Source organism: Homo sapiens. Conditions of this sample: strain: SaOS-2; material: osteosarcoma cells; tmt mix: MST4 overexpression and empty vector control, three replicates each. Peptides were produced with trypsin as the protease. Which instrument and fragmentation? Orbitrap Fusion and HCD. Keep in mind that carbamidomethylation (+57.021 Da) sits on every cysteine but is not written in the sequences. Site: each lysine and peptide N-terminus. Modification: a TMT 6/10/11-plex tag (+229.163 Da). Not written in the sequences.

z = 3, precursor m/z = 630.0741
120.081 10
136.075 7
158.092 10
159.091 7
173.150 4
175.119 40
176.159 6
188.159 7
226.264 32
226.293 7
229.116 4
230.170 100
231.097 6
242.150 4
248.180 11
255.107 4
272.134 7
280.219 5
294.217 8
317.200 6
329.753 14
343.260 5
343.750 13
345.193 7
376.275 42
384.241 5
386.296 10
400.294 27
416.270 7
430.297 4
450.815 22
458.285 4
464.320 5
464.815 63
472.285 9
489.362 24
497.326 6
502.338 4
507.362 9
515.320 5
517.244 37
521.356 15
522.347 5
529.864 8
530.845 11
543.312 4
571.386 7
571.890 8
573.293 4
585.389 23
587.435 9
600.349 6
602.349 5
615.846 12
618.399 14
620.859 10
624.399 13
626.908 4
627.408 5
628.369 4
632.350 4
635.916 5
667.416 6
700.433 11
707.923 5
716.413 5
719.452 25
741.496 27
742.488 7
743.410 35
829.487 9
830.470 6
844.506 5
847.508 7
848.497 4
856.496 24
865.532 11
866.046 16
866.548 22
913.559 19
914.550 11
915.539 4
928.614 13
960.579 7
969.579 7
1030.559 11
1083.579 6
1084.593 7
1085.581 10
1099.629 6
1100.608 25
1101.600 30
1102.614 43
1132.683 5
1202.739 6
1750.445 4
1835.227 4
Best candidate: KVLELQTELK
Conf.: 99%
Modifications: only the fixed ones; Chemical formula: C78[13C]12H157N16[15N]3O23; Share of listed intensity explained: 37%; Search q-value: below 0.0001; From protein: Protein bicaudal D homolog 2 (BICD2, Q8TD16); Protein positions: 117-126; Species: Homo sapiens; Precursor neutral mass: 1887.200 Da
Matched peaks:
y1 376.275
y2 489.362
y3 618.399
y4 719.452
y5 847.508
y6 960.579
y8 1202.739
b1 587.435
b1++ 294.217
b2++ 343.750
b3++ 400.294
b4 928.614
b4++ 464.815
b5++ 521.356
b6++ 585.389
b7++ 635.916
b8++ 700.433
y5-H2O 829.487
y5-NH3 830.470
y6-NH3++ 472.285
b7-H2O++ 626.908
b7-NH3++ 627.408
precursor-NH3+++ 624.399
intact tag 230.170